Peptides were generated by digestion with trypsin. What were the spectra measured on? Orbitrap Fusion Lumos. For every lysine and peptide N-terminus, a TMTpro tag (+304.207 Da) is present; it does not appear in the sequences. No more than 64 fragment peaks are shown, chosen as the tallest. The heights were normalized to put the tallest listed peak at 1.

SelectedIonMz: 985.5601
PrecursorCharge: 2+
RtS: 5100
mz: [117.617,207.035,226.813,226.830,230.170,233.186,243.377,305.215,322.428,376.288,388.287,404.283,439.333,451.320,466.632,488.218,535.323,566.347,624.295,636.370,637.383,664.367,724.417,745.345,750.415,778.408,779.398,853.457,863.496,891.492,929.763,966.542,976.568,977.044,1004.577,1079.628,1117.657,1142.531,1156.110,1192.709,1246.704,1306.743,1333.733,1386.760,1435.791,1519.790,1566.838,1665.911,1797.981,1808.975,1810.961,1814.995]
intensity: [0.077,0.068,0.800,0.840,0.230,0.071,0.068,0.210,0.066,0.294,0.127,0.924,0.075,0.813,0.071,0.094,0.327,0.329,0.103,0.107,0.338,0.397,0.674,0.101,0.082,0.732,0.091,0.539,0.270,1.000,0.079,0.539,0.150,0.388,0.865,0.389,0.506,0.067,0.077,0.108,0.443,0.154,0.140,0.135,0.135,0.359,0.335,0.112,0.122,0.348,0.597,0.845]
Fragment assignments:
- cleaved tag, 305.22
- a(1), 376.29
- b(1), 404.28
- y(1), 451.32
- int. MENL, 488.22
- b(2), 535.32
- y(2), 566.35
- a(3), 636.37
- y(3), 637.38
- b(3), 664.37
- y(4), 724.42
- a(4), 750.42
- b(4), 778.41
- y(5), 853.46
- a(5), 863.50
- b(5), 891.49
- y(6), 966.54
- parent-NH3++, 977.04
- b(6), 1004.58
- y(7), 1079.63
- b(7), 1117.66
- y(8), 1192.71
- b(8), 1246.70
- y(9), 1306.74
- b(9), 1333.73
- b(10)-H2O, 1386.76
- y(10), 1435.79
- b(11), 1519.79
- y(11), 1566.84
Suggested sequence: VMENLLLESADK
P(correct): 0.99
Molecular formula: C74[13C]14H150N16[15N]4O27S
Matched intensity: 69%
Cleavages seen: 11 of 11
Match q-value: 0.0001
Residues whose order the peaks leave open: none